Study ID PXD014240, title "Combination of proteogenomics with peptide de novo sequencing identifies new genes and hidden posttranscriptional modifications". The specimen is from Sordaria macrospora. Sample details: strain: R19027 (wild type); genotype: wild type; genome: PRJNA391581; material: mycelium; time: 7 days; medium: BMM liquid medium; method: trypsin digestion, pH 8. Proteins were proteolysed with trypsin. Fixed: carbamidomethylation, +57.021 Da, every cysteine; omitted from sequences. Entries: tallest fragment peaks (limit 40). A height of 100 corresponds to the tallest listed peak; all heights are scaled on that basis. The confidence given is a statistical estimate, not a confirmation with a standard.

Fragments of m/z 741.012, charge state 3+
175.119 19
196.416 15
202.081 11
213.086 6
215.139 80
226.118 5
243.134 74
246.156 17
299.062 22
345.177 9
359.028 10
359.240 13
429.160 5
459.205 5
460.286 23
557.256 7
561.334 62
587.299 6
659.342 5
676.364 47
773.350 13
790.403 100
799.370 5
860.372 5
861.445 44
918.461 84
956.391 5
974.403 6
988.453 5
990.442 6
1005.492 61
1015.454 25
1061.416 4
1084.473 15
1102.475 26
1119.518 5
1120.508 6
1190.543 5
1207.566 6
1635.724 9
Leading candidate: LETDKPDSESNSGANDTTLAR
Conf.: firm, 99%
PTMs: none; Theoretical neutral mass: 2220.0142 Da; Share of listed intensity explained: 87%; Bond coverage: 16 of 20; Taxon: Sordaria macrospora; Precursor neutral mass: 2220.014 Da; Residues the ladder does not order: L1-E2, T3-D4, P6-D7, S8-E9
Ion assignments: 175.12 [y1], 202.08 [int SN], 213.09 [int PD], 215.14 [a2], 243.13 [b2], 246.16 [y2], 345.18 [int TDK], 359.24 [y3], 429.16 [int PDSE], 459.21 [b4], 460.29 [y4], 561.33 [y5], 587.30 [b5], 659.34 [y6-NH3], 676.36 [y6], 773.35 [b15++], 790.40 [y7], 799.37 [b7], 861.45 [y8], 918.46 [y9], 988.45 [b19++], 1005.49 [y10], 1015.45 [b9], 1084.47 [b10-H2O], 1102.48 [b10], 1119.52 [y11]